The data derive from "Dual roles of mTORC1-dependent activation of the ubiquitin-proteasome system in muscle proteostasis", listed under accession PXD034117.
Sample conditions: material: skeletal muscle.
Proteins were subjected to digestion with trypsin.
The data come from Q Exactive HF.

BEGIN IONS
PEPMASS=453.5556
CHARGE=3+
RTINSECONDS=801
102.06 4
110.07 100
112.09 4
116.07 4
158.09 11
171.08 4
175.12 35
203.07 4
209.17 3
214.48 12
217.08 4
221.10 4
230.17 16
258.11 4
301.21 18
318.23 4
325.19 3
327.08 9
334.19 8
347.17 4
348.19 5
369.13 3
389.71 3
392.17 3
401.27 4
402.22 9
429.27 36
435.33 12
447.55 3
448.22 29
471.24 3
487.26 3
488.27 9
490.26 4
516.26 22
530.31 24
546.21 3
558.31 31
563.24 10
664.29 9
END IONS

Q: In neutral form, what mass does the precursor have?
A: The m/z less the proton mass (1.00728), all multiplied by 3, is 1357.645 Da.

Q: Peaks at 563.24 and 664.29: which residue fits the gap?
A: For a gap of 101.05, the match is threonine (T), with residue mass 101.05.

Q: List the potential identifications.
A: [TMT6plex]-AQEHTDTGDR
How sure: confident, 99%

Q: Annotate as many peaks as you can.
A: 110.07 (immonium H); 429.27 (b2); 175.12 (y1); 558.31 (b3); 448.22 (y4); 530.31 (a3); 301.21 (b1); 230.17 (intact tag); 158.09 (y1-NH3); 563.24 (y5); 664.29 (y6); 348.19 (b4 2+); 102.06 (immonium E); 217.08 (internal TD); 112.09 (immonium R-NH3); 347.17 (y3); 258.11 (internal QE); 401.27 (a2); 447.55 (precursor-H2O 3+); 392.17 (y7-H2O 2+); 546.21 (y5-NH3); 389.71 (b5-H2O 2+)

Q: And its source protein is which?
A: Torsin-1A-interacting protein 2 (Tor1aip2, Q8BYU6), residues 71 to 80.